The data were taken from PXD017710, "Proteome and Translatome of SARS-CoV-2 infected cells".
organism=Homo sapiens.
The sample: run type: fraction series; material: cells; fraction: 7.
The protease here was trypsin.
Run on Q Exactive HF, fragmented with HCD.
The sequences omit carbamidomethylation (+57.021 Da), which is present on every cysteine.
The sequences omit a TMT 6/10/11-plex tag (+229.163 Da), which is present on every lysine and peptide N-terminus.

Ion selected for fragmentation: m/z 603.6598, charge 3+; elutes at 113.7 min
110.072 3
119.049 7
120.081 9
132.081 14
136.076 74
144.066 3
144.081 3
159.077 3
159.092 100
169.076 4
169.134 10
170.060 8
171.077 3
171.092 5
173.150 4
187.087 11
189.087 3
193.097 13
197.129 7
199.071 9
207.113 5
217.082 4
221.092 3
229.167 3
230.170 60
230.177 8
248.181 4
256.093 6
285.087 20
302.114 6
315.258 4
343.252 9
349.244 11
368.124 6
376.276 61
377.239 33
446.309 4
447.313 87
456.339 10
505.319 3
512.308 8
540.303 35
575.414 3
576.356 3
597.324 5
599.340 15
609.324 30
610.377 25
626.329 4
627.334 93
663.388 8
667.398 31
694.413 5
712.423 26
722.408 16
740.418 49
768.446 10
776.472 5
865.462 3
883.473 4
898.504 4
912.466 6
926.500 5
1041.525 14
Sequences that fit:
- FYSLWDTGYAK | 99%
Elemental formula: C82[13C]8H127N15[15N]2O22 | Calculated monoisotopic mass: 1807.9551 Da | Matched intensity: 81% | Bond coverage: 10 of 10 | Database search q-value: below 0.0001 | From protein: Dolichyl-diphosphooligosaccharide--protein glycosyltransferase subunit STT3B (STT3B, Q8TCJ2) | Protein's organism: Homo sapiens | Measured neutral mass: 1807.958 Da
Annotated peaks:
376.276 → y1 +K
447.313 → y2 +A
610.377 → y3 +Y
667.398 → y4 +G
768.446 → y5 +T
883.473 → y6 +D
377.239 → b1 +F
540.303 → b2 +Y
627.334 → b3 +S
740.418 → b4 +L
926.500 → b5 +W
1041.525 → b6 +D
865.462 → y6-18
626.329 → y9-18^2
609.324 → b3-18
722.408 → b4-18
349.244 → a1
512.308 → a2
599.340 → a3
712.423 → a4
898.504 → a5
159.077 → int TG
189.087 → int DT-28
193.097 → int GY-28
199.071 → int DT-18
217.082 → int DT
221.092 → int GY
302.114 → int WD
120.081 → F immonium
136.076 → Y immonium
159.092 → W immonium
230.170 → tag ion